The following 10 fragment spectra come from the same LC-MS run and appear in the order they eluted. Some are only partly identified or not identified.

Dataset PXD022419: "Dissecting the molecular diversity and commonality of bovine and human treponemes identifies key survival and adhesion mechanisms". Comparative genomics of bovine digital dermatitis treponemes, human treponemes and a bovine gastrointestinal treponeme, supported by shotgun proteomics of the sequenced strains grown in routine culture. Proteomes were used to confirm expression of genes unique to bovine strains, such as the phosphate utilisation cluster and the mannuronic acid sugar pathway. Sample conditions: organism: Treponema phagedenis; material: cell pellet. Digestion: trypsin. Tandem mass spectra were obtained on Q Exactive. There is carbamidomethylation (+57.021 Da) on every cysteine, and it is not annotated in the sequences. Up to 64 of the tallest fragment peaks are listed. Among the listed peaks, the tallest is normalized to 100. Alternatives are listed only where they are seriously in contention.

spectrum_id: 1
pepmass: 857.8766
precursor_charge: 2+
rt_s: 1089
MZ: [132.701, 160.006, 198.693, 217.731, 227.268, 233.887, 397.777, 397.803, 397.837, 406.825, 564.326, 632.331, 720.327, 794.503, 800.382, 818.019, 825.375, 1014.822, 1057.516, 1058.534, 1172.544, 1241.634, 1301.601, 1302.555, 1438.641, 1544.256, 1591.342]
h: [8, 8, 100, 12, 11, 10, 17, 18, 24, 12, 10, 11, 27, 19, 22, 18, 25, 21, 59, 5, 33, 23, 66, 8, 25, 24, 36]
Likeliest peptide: M[+15.9949]QHEDGSITQHCVR selected as M+1
Chance of being right: 90%
Modified residues: oxidation on M1
Calculated mass: 1712.7359 Da
Intensity explained: 25%
Identified fragments: y6 800.38 | p-CH4SO^2 825.38 | y9 1057.52 | y10 1172.54 | y12 1438.64

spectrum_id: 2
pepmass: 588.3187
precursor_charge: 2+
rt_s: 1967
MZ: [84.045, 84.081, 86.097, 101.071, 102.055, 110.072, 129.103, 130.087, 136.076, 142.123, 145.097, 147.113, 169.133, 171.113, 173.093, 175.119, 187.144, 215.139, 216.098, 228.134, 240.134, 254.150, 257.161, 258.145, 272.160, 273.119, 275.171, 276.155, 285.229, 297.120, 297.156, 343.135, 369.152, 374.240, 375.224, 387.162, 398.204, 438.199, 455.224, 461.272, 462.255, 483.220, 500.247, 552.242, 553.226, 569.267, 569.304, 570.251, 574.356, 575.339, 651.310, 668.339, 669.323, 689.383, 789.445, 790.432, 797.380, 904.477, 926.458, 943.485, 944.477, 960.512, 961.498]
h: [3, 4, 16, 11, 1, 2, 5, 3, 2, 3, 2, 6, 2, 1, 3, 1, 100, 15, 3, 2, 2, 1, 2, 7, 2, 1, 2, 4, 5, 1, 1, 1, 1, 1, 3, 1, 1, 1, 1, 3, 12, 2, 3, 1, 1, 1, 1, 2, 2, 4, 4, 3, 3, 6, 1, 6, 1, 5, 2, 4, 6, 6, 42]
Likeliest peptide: TLGNTN[+0.9840]LSVQK
Chance of being right: 75%
Other candidates: TLGNTNLSVQ[+0.9840]K (confidence 15%)
Localization is not certain.
Identified fragments (best match): Q-NH3 immonium 84.05 | K-NH3 immonium 84.08 | L/I immonium 86.10 | Q immonium 101.07 | y1-H2O 129.10 | y1-NH3 130.09 | y1 147.11 | internal-LG 171.11 | a2 187.14 | b2 215.14 | internal-NT 216.10 | internal-VQ 228.13 | b3-H2O 254.15 | y2-H2O 257.16 | y2-NH3 258.15 | b3 272.16 | internal-GNT 273.12 | y2 275.17 | y3 374.24 | y4 461.27 | y5 574.36 | y6 689.38 | y7 790.43 | y8 904.48 | y9-H2O 943.49 | y9-NH3 944.48 | y9 961.50

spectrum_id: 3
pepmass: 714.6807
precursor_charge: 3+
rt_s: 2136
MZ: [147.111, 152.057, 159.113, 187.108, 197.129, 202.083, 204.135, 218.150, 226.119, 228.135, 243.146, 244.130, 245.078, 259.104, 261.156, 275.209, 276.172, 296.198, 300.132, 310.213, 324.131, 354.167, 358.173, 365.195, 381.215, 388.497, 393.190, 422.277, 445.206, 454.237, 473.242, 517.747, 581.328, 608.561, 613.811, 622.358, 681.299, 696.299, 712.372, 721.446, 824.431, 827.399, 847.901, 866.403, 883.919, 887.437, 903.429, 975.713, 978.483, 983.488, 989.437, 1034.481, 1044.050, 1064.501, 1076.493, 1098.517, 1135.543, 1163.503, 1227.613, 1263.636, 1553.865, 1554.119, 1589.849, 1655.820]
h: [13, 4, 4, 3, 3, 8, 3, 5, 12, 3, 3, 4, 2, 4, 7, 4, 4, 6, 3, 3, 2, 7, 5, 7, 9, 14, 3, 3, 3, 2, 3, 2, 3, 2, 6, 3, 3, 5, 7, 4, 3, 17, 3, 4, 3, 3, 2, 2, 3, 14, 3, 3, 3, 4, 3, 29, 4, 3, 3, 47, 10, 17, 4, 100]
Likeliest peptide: VSN[+0.9840]GQPASHPDNIAMEAFKK
Chance of being right: 45%
Other candidates: VSNGQ[+0.9840]PASHPDNIAMEAFKK (confidence 35%); none of these (confidence 20%)
Identified fragments (best match): y1 147.11 | a2 159.11 | b2 187.11 | y2 275.21 | internal-PASH 393.19 | y3 422.28 | y5 622.36 | y7 824.43 | y16-NH3^2 883.92 | y18^2 978.48 | y11 1263.64 | y15 1655.82

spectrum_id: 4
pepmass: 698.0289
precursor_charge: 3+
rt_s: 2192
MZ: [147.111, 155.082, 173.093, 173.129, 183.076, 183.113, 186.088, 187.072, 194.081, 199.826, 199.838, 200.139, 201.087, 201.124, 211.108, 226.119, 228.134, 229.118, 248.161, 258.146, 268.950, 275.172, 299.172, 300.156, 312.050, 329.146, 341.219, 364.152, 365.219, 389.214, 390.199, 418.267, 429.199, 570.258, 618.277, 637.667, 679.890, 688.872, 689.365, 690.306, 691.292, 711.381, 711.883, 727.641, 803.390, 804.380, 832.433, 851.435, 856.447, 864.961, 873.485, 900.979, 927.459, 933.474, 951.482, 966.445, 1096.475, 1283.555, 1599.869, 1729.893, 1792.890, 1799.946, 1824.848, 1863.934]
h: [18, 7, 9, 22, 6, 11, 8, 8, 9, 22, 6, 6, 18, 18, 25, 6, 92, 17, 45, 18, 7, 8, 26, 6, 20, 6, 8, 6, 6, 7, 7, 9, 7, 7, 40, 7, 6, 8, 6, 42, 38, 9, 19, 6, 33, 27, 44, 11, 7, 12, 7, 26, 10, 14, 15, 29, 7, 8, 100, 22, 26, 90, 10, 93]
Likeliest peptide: VQAEGGQSAVARPM[+15.9949]FQGITK selected as M+1
Chance of being right: 90%
Modified residues: oxidation on M14
Calculated mass: 2090.0579 Da
Intensity explained: 52%
Identified fragments: y1 147.11 | a2 200.14 | y4-NH3^2 201.12 | b2-NH3 211.11 | b2 228.13 | y2 248.16 | internal-SAV 258.15 | b3 299.17 | internal-QAE 329.15 | y4 418.27 | y13^2 711.38 | y13^2 iso1 711.88 | y16^2 832.43 | y8-CH4SO 873.49 | b10 927.46 | y16-CH4SO 1599.87 | y17 1792.89 | y18-CH4SO 1799.95 | y18 1863.93

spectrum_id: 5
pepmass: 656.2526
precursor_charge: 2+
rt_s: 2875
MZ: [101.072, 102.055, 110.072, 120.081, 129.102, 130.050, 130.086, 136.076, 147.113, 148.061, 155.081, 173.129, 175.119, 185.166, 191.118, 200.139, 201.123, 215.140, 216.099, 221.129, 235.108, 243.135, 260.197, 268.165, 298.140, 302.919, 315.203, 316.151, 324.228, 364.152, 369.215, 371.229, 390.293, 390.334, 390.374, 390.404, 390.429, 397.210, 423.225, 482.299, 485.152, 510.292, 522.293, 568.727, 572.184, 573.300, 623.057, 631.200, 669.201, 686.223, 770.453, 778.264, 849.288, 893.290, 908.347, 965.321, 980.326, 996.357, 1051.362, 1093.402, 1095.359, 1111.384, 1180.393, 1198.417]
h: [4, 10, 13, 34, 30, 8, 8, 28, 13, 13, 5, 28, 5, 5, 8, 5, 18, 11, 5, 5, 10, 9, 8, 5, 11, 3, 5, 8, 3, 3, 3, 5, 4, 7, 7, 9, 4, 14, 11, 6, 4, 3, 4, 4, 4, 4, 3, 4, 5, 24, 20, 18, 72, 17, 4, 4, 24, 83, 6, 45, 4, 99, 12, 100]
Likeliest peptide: LSDFYNSEDAE, carrying a sodium ion in place of a proton (+21.982 Da) at an undetermined site
Chance of being right: 90%
Identified fragments: E immonium 102.06 | F immonium 120.08 | y1-H2O 130.05 | Y immonium 136.08 | y1 148.06 | a2 173.13 | b2 201.12 | b3-H2O 298.14 | b3 316.15 | y4 485.15 | y5 572.18 | y6-NH3 669.20 | y6 686.22 | y7 849.29 | y8 996.36 | b9 1093.40 | y9 1111.38 | y10 1198.42

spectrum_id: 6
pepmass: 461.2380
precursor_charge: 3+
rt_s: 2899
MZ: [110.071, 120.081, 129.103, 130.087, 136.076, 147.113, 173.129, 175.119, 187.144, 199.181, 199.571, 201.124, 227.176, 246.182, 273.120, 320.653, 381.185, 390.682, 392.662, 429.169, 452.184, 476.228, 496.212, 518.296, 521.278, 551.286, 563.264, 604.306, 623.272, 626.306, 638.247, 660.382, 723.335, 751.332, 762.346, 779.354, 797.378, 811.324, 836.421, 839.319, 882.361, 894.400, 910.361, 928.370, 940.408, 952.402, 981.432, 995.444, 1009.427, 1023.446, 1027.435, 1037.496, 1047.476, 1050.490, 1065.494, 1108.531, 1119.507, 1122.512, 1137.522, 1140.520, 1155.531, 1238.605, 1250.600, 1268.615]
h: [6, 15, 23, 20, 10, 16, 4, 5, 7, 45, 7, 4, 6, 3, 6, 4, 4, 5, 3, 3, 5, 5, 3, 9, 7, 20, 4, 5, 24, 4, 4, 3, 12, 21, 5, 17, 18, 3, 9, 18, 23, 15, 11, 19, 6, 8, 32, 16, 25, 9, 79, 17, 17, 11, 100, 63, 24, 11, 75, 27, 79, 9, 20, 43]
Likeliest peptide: LLSGVDQISNAVK and a calcium ion in place of two protons (+37.947 Da), position not fixed by the fragments
Chance of being right: 90%
Identified fragments: y1-H2O 129.10 | y1-NH3 130.09 | y1 147.11 | internal-LS-CO 173.13 | a2 199.18 | internal-LS 201.12 | b2 227.18 | y2 246.18 | internal-SNA 273.12 | y5 518.30 | b6 623.27 | y12-NH3^2 626.31 | a7 723.34 | b7 751.33 | y8-H2O 894.40 | a10 1037.50 | b10-H2O 1047.48 | y10-H2O 1050.49 | b10 1065.49 | b11-NH3 1119.51 | y11-H2O 1137.52 | y11 1155.53 | y12-H2O 1250.60 | y12 1268.62

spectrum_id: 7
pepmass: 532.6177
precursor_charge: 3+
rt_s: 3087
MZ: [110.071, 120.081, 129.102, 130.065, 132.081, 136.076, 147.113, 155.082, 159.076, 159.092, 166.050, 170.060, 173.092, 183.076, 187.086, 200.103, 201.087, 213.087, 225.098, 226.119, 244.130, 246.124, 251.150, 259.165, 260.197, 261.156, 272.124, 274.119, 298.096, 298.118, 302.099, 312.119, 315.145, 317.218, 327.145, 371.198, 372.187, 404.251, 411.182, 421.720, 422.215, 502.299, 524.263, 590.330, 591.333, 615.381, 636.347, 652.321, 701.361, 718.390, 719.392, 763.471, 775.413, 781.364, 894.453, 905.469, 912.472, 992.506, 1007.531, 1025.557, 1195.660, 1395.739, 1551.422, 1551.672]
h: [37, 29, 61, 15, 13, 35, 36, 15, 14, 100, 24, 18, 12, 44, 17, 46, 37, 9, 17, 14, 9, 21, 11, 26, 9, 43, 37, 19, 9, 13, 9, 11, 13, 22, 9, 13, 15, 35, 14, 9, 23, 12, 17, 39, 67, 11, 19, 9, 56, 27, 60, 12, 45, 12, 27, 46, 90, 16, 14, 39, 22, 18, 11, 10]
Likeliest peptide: AQAEAVLHCLLQNK selected as M+1
Chance of being right: 99%
Modified residues: only the fixed ones
Calculated mass: 1593.8297 Da
Intensity explained: 36%
Identified fragments: H immonium 110.07 | y1-H2O 129.10 | y1 147.11 | b2-NH3 183.08 | b2 200.10 | y2-NH3 244.13 | y2 261.16 | internal-AEA 272.12 | y3-NH3 372.19 | internal-LHC 411.18 | y4 502.30 | internal-LHCL 524.26 | y5 615.38 | y6 775.41 | y7 912.47 | y8 1025.56 | y10 1195.66 | y12 1395.74

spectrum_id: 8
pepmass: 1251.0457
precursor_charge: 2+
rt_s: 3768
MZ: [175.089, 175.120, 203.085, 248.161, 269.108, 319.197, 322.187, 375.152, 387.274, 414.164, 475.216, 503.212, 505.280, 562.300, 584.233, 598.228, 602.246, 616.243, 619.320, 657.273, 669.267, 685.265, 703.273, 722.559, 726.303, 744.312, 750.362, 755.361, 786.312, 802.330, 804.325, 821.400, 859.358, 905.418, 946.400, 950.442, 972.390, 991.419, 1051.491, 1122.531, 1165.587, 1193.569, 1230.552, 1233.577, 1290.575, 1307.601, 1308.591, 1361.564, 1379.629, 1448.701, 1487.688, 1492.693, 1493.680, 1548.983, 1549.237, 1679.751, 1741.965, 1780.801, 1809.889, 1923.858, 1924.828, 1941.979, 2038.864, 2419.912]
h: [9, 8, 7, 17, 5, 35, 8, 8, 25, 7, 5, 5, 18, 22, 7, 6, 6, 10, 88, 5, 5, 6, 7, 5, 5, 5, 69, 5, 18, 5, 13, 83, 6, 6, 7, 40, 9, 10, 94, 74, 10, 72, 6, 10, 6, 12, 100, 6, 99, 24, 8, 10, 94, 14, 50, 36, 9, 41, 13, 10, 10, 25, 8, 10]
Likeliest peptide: AMTGTDGSTWNAN[+0.9840]AATEAMGGWATK
Chance of being right: 95%
Modified residues: deamidation on N13
Calculated mass: 2500.0635 Da
Intensity explained: 71%
Identified fragments: a2 175.09 | b2 203.09 | y2 248.16 | y3 319.20 | internal-TGTD 375.15 | y4 505.28 | y5 562.30 | b7-H2O 616.24 | y6 619.32 | b8-H2O 703.27 | y7 750.36 | b9-H2O 804.33 | y8 821.40 | y9 950.44 | y10 1051.49 | y11 1122.53 | y12 1193.57 | y13-H2O 1290.58 | y13 1308.59 | y14 1379.63 | y15 1493.68 | y16 1679.75 | y17 1780.80

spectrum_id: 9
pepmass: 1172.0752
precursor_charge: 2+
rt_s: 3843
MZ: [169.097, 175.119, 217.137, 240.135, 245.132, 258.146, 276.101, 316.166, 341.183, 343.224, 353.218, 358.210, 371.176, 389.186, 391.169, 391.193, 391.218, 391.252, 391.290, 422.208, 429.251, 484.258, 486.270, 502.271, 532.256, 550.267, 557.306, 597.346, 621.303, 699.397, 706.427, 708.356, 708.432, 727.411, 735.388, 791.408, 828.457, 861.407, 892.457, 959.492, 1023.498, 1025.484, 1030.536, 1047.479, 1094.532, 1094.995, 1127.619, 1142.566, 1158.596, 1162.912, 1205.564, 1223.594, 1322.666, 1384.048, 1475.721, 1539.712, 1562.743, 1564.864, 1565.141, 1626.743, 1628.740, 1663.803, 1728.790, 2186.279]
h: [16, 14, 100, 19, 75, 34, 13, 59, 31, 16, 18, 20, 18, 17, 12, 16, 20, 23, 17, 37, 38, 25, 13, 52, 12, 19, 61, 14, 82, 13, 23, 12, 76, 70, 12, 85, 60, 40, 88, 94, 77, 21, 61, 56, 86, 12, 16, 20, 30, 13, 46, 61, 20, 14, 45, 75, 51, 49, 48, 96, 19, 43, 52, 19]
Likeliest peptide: MIIGSLTSGCVQ[+0.9840]AMTGLAQM[+15.9949]QK selected as M+1
Chance of being right: 90%
Modified residues: deamidation on Q12 and oxidation on M20
Calculated mass: 2341.1150 Da
Intensity explained: 57%
Identified fragments: a2 217.14 | b2 245.13 | y2-NH3 258.15 | internal-QM[+15.9949] 276.10 | b3 358.21 | y3 422.21 | b5-H2O 484.26 | y4-CH4SO 486.27 | b5 502.27 | y4-H2O 532.26 | y4 550.27 | y5-CH4SO 557.31 | b6-H2O 597.35 | y5 621.30 | y7-CH4SO 727.41 | y7 791.41 | y8-CH4SO 828.46 | y8 892.46 | y9 1023.50 | y10-CH4SO 1030.54 | y10 1094.53 | y11-H2O 1205.56 | y11 1223.59 | y12 1322.67 | y14 1539.71 | y15-CH4SO 1562.74 | y15 1626.74

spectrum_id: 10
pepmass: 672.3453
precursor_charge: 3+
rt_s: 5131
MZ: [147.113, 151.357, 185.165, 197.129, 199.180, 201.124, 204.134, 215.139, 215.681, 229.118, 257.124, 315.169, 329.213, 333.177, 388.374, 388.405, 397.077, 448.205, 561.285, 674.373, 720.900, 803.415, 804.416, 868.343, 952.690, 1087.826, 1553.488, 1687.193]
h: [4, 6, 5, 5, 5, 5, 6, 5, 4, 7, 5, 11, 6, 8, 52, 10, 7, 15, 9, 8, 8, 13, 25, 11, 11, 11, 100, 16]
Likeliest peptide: GGAGAEDLAQQLVELIDEGK selected as M+2
Chance of being right: 90%
Modified residues: none
Calculated mass: 2012.0062 Da
Intensity explained: 26%
Identified fragments: y1 147.11 | y2 204.13 | y3-H2O 315.17 | y3 333.18 | y4 448.21 | y5 561.29 | y6 674.37 | y7 803.42 | y7 iso1 804.42